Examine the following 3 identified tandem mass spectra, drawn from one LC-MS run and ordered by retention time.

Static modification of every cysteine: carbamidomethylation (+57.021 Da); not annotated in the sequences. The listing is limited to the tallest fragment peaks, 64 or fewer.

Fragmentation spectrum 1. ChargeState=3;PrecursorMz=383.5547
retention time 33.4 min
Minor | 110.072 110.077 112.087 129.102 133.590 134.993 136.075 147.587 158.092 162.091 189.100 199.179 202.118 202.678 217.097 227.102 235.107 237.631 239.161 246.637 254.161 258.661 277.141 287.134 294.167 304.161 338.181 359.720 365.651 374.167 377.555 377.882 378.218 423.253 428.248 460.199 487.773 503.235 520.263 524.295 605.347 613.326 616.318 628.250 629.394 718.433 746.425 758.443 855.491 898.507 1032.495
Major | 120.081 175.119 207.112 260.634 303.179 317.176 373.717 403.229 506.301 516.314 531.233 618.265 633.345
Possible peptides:
1. HRPQ[+0.9840]LLVER - 99%
PTMs: deamidation on Q4 | Monoisotopic mass: 1147.6462 Da
Peaks accounted for:
| m/z | ion |
|---|---|
| 175.12 | y_1 +R |
| 304.16 | y_2 +E |
| 403.23 | y_3 +V |
| 202.12 | y_3 2+ |
| 516.31 | y_4 +L |
| 258.66 | y_4 2+ |
| 629.39 | y_5 +L |
| 758.44 | y_6 +Q[+0.9840] |
| 855.49 | y_7 +P |
| 428.25 | y_7 2+ |
| 506.30 | y_8 2+ +R |
| 294.17 | b_2 +HR |
| 147.59 | b_2 2+ |
| 520.26 | b_4 +PQ[+0.9840] |
| 260.63 | b_4 2+ |
| 633.35 | b_5 +L |
| 317.18 | b_5 2+ |
| 746.43 | b_6 +L |
| 373.72 | b_6 2+ |
| 423.25 | b_7 2+ +V |
| 487.77 | b_8 2+ +E |
| 158.09 | y_1-NH3 |
| 287.13 | y_2-NH3 |
| 277.14 | b_2-NH3 |
| 503.24 | b_4-NH3 |
| 616.32 | b_5-NH3 |
| 605.35 | a_5 |
| 718.43 | a_6 |
| 377.56 | precursor-H2O 3+ |
| 377.88 | precursor-NH3 3+ |
| 227.10 | int PQ[+0.9840] |
| 254.16 | int RP |
| 110.07 | immonium H |
| 112.09 | immonium R-NH3 |
| 378.22 | precursor-NH3 3+ iso1 |

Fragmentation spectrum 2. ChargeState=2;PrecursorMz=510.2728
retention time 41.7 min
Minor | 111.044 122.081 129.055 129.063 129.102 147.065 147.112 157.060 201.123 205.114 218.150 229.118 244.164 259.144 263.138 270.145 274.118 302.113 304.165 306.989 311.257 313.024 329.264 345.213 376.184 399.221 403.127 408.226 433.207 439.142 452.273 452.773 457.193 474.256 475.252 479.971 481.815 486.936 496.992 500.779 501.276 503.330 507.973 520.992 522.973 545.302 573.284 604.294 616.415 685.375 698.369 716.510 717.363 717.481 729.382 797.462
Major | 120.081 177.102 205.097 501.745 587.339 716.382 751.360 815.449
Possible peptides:
1. GFVEIQ[+0.9840]TPK - 99%
PTMs: deamidation on Q6 | Monoisotopic mass: 1018.5335 Da
Peaks accounted for:
| m/z | ion |
|---|---|
| 147.11 | y_1 +K |
| 244.16 | y_2 +P |
| 345.21 | y_3 +T |
| 474.26 | y_4 +Q[+0.9840] |
| 587.34 | y_5 +I |
| 716.38 | y_6 +E |
| 815.45 | y_7 +V |
| 408.23 | y_7 2+ |
| 205.10 | b_2 +GF |
| 304.17 | b_3 +V |
| 433.21 | b_4 +E |
| 129.10 | y_1-H2O |
| 229.12 | y_4-NH3 2+ |
| 698.37 | y_6-H2O |
| 399.22 | y_7-H2O 2+ |
| 177.10 | a_2 |
| 376.18 | int FVE |
| 120.08 | immonium F |

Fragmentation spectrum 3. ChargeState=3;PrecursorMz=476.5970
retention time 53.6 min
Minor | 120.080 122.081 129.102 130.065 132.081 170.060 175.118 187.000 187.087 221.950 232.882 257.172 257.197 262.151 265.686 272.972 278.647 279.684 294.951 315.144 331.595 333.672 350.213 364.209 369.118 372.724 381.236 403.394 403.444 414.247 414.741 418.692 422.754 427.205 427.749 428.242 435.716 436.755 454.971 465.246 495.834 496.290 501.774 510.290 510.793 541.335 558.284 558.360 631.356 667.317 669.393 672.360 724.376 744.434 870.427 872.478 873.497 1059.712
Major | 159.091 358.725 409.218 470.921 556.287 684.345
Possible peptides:
1. KKSTIWQFFSR - 99%
PTMs: none | Monoisotopic mass: 1426.7721 Da
Peaks accounted for:
| m/z | ion |
|---|---|
| 175.12 | y_1 +R |
| 262.15 | y_2 +S |
| 409.22 | y_3 +F |
| 556.29 | y_4 +F |
| 278.65 | y_4 2+ |
| 684.35 | y_5 +Q |
| 870.43 | y_6 +W |
| 435.72 | y_6 2+ |
| 257.20 | b_2 +KK |
| 129.10 | b_2 2+ |
| 558.36 | b_5 +STI |
| 279.68 | b_5 2+ |
| 744.43 | b_6 +W |
| 372.72 | b_6 2+ |
| 436.76 | b_7 2+ +Q |
| 510.29 | b_8 2+ +F |
| 667.32 | y_5-NH3 |
| 333.67 | y_5-H2O 2+ |
| 427.21 | y_6-NH3 2+ |
| 541.34 | b_5-NH3 |
| 364.21 | b_6-NH3 2+ |
| 427.75 | b_7-H2O 2+ |
| 501.77 | b_8-NH3 2+ |
| 470.92 | precursor-NH3 3+ |
| 315.14 | int WQ |
| 120.08 | immonium F |
| 159.09 | immonium W |

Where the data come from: Source species: Homo sapiens. Proteins were cut into peptides with trypsin. Peptide fragmentation: HCD.